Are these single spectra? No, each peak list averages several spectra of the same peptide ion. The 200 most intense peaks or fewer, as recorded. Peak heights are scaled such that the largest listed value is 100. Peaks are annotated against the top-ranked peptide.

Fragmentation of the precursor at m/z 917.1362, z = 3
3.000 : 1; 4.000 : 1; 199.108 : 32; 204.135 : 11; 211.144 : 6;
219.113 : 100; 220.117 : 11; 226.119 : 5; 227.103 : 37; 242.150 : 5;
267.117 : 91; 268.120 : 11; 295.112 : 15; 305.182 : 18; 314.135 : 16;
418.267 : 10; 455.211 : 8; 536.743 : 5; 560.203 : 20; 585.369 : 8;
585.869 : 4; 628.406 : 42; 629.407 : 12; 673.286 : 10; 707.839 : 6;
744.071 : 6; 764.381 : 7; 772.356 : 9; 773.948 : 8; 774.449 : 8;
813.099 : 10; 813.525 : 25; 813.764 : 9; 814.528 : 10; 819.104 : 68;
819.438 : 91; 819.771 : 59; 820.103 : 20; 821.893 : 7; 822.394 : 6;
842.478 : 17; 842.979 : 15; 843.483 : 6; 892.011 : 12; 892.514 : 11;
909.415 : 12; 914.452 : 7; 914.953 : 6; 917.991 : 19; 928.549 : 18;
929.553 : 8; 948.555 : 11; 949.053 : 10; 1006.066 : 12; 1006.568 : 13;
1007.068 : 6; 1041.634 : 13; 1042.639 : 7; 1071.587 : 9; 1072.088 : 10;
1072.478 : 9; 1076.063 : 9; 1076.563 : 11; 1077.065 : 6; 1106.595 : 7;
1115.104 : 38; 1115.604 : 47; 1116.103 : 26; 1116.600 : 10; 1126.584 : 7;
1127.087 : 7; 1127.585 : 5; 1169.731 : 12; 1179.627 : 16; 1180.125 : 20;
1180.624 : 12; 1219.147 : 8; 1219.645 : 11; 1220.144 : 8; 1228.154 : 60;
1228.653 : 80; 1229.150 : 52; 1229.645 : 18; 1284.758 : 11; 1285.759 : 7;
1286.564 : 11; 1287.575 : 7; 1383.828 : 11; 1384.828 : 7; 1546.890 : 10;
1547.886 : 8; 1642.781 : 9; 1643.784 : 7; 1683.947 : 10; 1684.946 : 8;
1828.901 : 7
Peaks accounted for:
199.11  internal PE-CO
204.14  y(2)
211.14  internal PL
227.10  internal PE
267.12  a(2)
268.12  a(2) isotope
295.11  b(2)
305.18  y(3)
314.14  internal PES
418.27  y(4)
560.20  internal PESMD
585.37  y(11)^2+
585.87  y(11)^2+ isotope
628.41  y(6)
629.41  y(6) isotope
673.29  internal PESMDI
773.95  y(14)^2+
774.45  y(14)^2+ isotope
813.53  y(8)
814.53  y(8) isotope
819.10  y(22)^3+
819.44  y(22)^3+ isotope
819.77  y(22)^3+ 2nd isotope
820.10  y(22)^3+ 3rd isotope
842.48  y(15)^2+
842.98  y(15)^2+ isotope
843.48  y(15)^2+ 2nd isotope
892.01  y(16)^2+
892.51  y(16)^2+ isotope
928.55  y(9)
929.55  y(9) isotope
948.56  y(17)^2+
949.05  y(17)^2+ isotope
1006.07  y(18)^2+
1006.57  y(18)^2+ isotope
1007.07  y(18)^2+ 2nd isotope
1041.63  y(10)
1042.64  y(10) isotope
1071.59  y(19)^2+
1072.09  y(19)^2+ isotope
1106.60  y(20)-NH3^2+
1115.10  y(20)^2+
1115.60  y(20)^2+ isotope
1116.10  y(20)^2+ 2nd isotope
1116.60  y(20)^2+ 3rd isotope
1169.73  y(11)
1179.63  y(21)^2+
1180.13  y(21)^2+ isotope
1180.62  y(21)^2+ 2nd isotope
1219.15  y(22)-H2O^2+
1219.65  y(22)-H2O^2+ isotope
1220.14  y(22)-H2O^2+ 2nd isotope
1228.15  y(22)^2+
1228.65  y(22)^2+ isotope
1229.15  y(22)^2+ 2nd isotope
1229.65  y(22)^2+ 3rd isotope
1284.76  y(12)
1285.76  y(12) isotope
1383.83  y(13)
1384.83  y(13) isotope
1546.89  y(14)
1547.89  y(14) isotope
1683.95  y(15)
1684.95  y(15) isotope
Proposed peptide: YMPESMDIVHYVDKLDGKPLLTGK (secure, 99%)
Mods: none | Elemental formula: C124H197N29O37S2 | Bond coverage: 19 of 23 | Protein's organism: Escherichia coli | Order taken from the database: Y1-M2, G17-K18, P19-L20, G23-K24

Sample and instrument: Sample organism: Escherichia coli. Fragmentation mode: HCD.